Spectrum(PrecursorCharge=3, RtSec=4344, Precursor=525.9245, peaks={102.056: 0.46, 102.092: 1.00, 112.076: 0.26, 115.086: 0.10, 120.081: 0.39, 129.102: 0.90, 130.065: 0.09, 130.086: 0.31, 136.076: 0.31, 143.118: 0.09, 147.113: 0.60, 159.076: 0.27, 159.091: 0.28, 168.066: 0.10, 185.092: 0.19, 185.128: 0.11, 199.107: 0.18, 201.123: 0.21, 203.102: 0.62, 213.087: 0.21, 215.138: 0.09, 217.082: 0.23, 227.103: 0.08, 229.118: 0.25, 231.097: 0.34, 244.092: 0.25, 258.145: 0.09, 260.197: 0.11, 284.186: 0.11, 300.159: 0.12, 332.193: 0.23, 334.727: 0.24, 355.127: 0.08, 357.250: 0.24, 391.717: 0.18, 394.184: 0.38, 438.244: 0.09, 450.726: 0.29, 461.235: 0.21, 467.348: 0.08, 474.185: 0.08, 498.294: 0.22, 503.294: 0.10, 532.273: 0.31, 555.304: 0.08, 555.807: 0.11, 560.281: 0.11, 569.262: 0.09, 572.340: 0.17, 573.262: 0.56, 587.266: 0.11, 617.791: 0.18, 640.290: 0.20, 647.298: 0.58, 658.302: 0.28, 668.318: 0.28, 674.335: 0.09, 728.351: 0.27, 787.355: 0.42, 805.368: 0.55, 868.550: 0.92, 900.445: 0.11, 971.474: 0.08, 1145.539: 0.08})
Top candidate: TEQDLALGTDAEGQK
Assignment confidence: firm, 99%
Molecular formula: C64H106N18O28
Precursor mass error: +5.9 ppm
Intensity explained: 46%
Bonds covered: 10 of 14
Source protein: Syntaxin-binding protein 3 (STXBP3, O00186)
Location: 368-382
Observed mass: 1574.752 Da
What each peak is: 102.056 is imm. E, 129.102 is y1-H2O+, 130.086 is y1-NH3+, 147.113 is y1+, 203.102 is a2+, 213.087 is b2-H2O+, 231.097 is b2+, 258.145 is y2-NH3+, 332.193 is y3+, 394.184 is y8-H2O++, 450.726 is y9-H2O++, 461.235 is y4+, 474.185 is b4+, 532.273 is y5+, 569.262 is b5-H2O+, 587.266 is b5+, 640.290 is b6-H2O+, 647.298 is y6+, 658.302 is b6+, 787.355 is y8-H2O+, 805.368 is y8+, 900.445 is y9-H2O+, 971.474 is y10-H2O+

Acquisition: The analysed material came from Homo sapiens. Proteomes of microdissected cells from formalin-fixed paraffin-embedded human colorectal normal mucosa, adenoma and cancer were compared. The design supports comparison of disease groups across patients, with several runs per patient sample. Recorded for this sample: material: colorectal tissue, microdissected cells (FFPE); clinical group: adenoma. The protease here was trypsin. Fragmentation technique: HCD.